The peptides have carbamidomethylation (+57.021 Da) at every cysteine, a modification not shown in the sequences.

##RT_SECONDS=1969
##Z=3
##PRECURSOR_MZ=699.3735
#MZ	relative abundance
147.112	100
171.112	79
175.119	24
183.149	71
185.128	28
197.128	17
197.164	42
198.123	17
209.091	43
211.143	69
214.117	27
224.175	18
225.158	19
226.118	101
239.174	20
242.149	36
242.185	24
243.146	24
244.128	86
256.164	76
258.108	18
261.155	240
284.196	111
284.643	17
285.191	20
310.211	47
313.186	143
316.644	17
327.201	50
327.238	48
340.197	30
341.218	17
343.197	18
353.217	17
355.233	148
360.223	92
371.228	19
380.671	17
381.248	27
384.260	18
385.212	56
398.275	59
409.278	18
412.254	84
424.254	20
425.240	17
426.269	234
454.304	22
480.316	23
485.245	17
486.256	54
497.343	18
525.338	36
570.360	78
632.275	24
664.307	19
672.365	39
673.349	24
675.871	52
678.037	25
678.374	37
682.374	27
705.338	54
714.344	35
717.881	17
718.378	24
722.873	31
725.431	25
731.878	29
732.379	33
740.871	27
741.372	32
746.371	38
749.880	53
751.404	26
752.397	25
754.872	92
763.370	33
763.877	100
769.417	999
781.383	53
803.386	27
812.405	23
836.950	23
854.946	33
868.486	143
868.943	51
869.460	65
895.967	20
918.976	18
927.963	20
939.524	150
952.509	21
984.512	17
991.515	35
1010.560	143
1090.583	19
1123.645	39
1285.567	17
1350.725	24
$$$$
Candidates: none found

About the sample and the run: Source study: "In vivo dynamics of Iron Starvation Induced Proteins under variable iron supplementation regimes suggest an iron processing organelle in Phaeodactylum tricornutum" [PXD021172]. Species sampled: Phaeodactylum tricornutum. The sample: material: cells. Protease: trypsin. Source instrument: Q Exactive Plus.